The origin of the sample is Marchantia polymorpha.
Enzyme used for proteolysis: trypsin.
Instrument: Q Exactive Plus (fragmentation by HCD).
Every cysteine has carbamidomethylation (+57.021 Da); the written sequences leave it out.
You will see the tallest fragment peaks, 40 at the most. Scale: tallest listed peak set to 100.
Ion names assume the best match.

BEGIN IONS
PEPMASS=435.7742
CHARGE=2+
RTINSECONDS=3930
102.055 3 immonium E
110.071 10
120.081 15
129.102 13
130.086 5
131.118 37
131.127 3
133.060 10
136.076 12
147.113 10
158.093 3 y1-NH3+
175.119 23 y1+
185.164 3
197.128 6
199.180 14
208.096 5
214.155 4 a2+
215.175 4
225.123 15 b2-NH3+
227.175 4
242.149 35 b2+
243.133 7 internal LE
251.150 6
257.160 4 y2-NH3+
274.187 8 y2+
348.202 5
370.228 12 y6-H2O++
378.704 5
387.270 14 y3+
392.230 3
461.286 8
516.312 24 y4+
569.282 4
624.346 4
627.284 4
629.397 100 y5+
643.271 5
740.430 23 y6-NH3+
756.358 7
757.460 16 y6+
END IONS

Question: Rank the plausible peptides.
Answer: LQLEIVR
P(correct): 99%

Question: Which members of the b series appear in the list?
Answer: b2.

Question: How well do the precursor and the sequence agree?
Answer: m/z (calc) = 435.7740; error = +0.5 ppm.

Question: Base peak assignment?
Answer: m/z 629.397 is labelled y5+, which refers to the last 5 residues (LEIVR), charge 1+.